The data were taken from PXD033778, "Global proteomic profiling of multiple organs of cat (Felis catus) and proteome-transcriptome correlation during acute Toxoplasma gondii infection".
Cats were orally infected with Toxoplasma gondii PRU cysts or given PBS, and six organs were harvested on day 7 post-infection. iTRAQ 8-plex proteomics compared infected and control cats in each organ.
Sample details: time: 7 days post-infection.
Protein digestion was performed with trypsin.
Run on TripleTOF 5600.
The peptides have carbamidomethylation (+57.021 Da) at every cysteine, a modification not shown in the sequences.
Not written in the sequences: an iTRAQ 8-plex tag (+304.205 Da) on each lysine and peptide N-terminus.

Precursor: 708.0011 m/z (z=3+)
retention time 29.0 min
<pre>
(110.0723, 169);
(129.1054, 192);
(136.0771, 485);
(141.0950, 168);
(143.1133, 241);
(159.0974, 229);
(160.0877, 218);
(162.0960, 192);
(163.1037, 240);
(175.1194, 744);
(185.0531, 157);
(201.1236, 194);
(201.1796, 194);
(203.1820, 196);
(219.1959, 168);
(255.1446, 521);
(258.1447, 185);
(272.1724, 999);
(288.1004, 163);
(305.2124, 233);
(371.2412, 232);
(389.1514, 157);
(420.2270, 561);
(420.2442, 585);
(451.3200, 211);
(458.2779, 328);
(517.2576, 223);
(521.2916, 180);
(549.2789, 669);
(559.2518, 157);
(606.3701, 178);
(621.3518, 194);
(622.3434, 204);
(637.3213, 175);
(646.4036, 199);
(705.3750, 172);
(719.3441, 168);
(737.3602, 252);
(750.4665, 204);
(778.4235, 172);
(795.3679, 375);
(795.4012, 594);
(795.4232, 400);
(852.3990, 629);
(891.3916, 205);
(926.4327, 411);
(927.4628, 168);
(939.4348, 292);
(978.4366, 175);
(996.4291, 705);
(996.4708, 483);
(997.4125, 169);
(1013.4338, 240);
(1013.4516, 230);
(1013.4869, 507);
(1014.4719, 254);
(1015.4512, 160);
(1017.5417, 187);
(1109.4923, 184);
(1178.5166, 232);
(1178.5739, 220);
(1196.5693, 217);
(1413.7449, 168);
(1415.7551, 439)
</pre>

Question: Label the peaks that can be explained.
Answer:
175.1194,y1
272.1724,y2
371.2412,y3
458.2779,y4
795.4012,y7
926.4327,y8
1013.4869,y9
420.2442,b1
549.2789,b2
737.3602,b4
852.3990,b5
939.4348,b6
996.4291,b7
1196.5693,b9
255.1446,y2-NH3
719.3441,b4-H2O
978.4366,b7-H2O
521.2916,a2
201.1236,internal-LS
258.1447,internal-SGL
136.0771,imm. Y
305.2124,cleaved tag

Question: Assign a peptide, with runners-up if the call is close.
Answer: {"DESTDSGLSMSSYSVPR": 0.99}

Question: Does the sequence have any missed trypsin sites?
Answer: The peptide contains none.

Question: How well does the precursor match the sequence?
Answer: The calculated m/z is 708.0019, so the error is -1.1 ppm.

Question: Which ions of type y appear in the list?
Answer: y1, y2, y3, y4, y7, y8 and y9.

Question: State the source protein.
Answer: WW domain-containing protein (YAP1, A0ABI7YEP7), residues 390 to 406.